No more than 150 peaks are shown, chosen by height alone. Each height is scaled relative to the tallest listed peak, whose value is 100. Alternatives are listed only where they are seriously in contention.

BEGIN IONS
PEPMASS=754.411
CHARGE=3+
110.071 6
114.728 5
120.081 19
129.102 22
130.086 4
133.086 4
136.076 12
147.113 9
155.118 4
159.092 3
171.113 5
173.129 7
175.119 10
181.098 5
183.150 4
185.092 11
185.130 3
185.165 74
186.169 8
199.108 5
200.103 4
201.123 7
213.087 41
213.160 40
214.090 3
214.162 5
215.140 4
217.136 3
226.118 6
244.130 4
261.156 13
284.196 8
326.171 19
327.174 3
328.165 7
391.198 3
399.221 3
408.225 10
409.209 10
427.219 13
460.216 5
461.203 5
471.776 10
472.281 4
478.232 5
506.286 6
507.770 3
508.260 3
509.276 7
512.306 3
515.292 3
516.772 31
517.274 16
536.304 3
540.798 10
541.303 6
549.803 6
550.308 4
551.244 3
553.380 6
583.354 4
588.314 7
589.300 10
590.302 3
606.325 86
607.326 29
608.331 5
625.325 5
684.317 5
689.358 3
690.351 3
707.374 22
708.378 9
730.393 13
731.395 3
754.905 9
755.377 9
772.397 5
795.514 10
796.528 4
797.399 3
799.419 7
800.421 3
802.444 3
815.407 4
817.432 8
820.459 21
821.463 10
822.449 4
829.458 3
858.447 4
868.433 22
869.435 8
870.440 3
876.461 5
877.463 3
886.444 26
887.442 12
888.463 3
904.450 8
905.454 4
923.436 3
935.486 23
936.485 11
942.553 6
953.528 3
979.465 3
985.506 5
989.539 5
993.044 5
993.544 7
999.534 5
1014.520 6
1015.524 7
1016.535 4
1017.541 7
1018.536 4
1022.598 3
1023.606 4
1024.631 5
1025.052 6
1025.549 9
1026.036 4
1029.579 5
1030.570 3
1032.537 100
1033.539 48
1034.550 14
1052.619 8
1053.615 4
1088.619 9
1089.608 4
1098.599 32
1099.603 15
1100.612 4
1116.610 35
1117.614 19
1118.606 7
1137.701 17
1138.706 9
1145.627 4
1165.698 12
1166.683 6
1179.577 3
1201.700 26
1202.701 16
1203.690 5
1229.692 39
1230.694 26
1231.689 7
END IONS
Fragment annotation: 147.11 -> y1 +K; 261.16 -> y2 +N; 408.23 -> y3 +F; 509.28 -> y4 +T; 606.33 -> y5 +P; 707.37 -> y6 +T; 820.46 -> y7 +L; 935.49 -> y8 +D; 1032.54 -> y9 +P; 516.77 -> y9++; 1145.63 -> y10 +L; 213.16 -> b2 +LV; 284.20 -> b3 +A; 553.38 -> b5 +LR; 795.51 -> b7 +LE; 942.55 -> b8 +M(ox); 471.78 -> b8++; 1029.58 -> b9 +S; 515.29 -> b9++; 1116.61 -> b10 +S; 1229.69 -> b11 +L; 129.10 -> y1-H2O; 130.09 -> y1-NH3; 244.13 -> y2-NH3; 391.20 -> y3-NH3; 588.31 -> y5-H2O; 589.30 -> y5-NH3; 689.36 -> y6-H2O; 690.35 -> y6-NH3; 802.44 -> y7-H2O; 1014.52 -> y9-H2O; 507.77 -> y9-H2O++; 508.26 -> y9-NH3++; 506.29 -> b9-H2O++; 1052.62 -> b10-CH4SO; 1098.60 -> b10-H2O; 549.80 -> b10-H2O++; 1165.70 -> b11-CH4SO; 185.17 -> a2; 1088.62 -> a10; 1201.70 -> a11; 171.11 -> int VA; 173.13 -> int SL-CO; 181.10 -> int TP-H2O; 185.09 -> int PD-CO; 185.13 -> int AL; 199.11 -> int TP; 201.12 -> int SL; 213.09 -> int PD; 215.14 -> int LT; 326.17 -> int LPD; 427.22 -> int PDLT; 120.08 -> imm(F); 186.17 -> a2 13C; 214.09 -> int PD 13C; 214.16 -> b2 13C; 327.17 -> int LPD 13C; 472.28 -> b8++ 13C; 517.27 -> y9++ 13C; 550.31 -> b10-H2O++ 13C; 590.30 -> y5-NH3 13C; 607.33 -> y5 13C; 608.33 -> y5 13C2; 708.38 -> y6 13C; 821.46 -> y7 13C; 936.49 -> y8 13C; 1015.52 -> y9-H2O 13C; 1016.54 -> y9-H2O 13C2; 1033.54 -> y9 13C; 1034.55 -> y9 13C2; 1053.62 -> b10-CH4SO 13C; 1099.60 -> b10-H2O 13C; 1100.61 -> b10-H2O 13C2; 1117.61 -> b10 13C; 1202.70 -> a11 13C; 1230.69 -> b11 13C; 1231.69 -> b11 13C2
Peptide matches:
#1 LVALRLEM(ox)SSLPDLTPTFNK: high, 99%
Mods: oxidation on M8; Chemical formula: C101H169N25O31S; Cleavages seen: 16 of 19; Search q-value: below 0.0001; From protein: Laminin subunit beta-3 (LAMB3, Q13751); Taxon: Homo sapiens; Observed mass: 2260.211 Da

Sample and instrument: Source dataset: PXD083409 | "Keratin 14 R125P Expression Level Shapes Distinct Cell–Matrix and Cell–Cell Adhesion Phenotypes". Sample: Homo sapiens. Sample conditions: material: integrin adhesion complexes from keratinocytes; time: 72 h culture; extract: DTBP-crosslinked integrin adhesion complex isolation, in-gel trypsin digestion. Protease: trypsin. Instrument for these spectra: Q Exactive HF.